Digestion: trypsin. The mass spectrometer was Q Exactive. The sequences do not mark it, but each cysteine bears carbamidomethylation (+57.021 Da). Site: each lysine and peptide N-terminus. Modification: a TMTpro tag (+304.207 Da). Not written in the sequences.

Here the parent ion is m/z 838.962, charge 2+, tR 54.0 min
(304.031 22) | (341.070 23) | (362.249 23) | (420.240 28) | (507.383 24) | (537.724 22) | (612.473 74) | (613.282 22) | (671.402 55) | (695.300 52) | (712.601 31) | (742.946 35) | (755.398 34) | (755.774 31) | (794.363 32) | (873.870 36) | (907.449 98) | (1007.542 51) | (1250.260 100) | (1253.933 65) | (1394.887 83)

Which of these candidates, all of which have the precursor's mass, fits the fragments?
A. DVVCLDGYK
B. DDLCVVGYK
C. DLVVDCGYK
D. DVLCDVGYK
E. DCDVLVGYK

E (DCDVLVGYK).

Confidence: 98%
Labelled peaks: y3 = 671.40 | b1 = 420.24 | b3 = 695.30 | b4 = 794.36 | b5 = 907.45